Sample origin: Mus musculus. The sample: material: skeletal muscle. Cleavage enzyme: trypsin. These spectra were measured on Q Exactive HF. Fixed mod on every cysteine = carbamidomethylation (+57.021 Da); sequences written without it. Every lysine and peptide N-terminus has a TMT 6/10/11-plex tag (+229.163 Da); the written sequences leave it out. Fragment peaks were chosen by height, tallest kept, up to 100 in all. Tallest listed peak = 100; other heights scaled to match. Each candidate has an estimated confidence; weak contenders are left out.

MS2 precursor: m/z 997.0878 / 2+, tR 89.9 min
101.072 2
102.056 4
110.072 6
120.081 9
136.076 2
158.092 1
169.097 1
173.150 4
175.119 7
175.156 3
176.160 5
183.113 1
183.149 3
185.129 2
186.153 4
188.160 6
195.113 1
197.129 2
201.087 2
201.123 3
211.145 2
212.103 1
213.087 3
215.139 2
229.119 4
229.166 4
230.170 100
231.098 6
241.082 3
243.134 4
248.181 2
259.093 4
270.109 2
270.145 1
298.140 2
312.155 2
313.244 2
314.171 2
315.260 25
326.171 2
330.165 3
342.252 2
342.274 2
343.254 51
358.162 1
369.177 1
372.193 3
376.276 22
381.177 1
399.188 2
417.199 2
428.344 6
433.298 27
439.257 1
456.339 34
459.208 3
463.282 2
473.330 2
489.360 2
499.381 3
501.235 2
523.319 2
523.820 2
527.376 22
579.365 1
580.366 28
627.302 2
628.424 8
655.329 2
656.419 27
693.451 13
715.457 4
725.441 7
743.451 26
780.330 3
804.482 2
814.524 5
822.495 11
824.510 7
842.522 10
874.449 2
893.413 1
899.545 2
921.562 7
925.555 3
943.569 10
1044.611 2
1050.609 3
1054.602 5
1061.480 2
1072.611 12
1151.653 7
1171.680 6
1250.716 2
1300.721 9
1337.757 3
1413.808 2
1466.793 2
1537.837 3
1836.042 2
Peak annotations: 376.276: y1+ +K, 433.298: y2+ +G, 580.366: y3+ +F, 693.451: y4+ +I, 822.495: y5+ +E, 921.562: y6+ +V, 1050.609: y7+ +E, 1151.653: y8+ +T, 1250.716: y9+ +V, 1337.757: y10+ +S, 1466.793: y11+ +E, 1537.837: y12+ +A, 343.254: b1+ +L, 456.339: b2+ +L, 527.376: b3+ +A, 656.419: b4+ +E, 743.451: b5+ +S, 842.522: b6+ +V, 943.569: b7+ +T, 1072.611: b8+ +E, 1171.680: b9+ +V, 1300.721: b10+ +E, 1413.808: b11+ +I, 804.482: y5-H2O+, 725.441: b5-H2O+, 824.510: b6-H2O+, 925.555: b7-H2O+, 1054.602: b8-H2O+, 315.260: a1+, 428.344: a2+, 499.381: a3+, 628.424: a4+, 715.457: a5+, 814.524: a6+, 1044.611: a8+, 183.113: int. VT-H2O, 185.129: int. LA, 201.087: int. AE, 201.123: int. VT, 213.087: int. TE-H2O, 215.139: int. EI-CO, 229.119: int. EV, 231.098: int. TE, 243.134: int. EI, 312.155: int. VTE-H2O, 314.171: int. LAE, 330.165: int. VTE, 358.162: int. EVE, 417.199: int. ESVT, 459.208: int. TEVE, 102.056: immonium E, 120.081: immonium F, 230.170: whole tag
Top hit: LLAESVTEVEIFGK
Match probability: 0.99
Alternatives: none in contention
Monoisotopic mass: 1992.1549 Da
Error: +3.1 ppm
Bonds covered: 13 of 13
Precursor neutral mass: 1992.161 Da
Order not fixed by the main ion series: none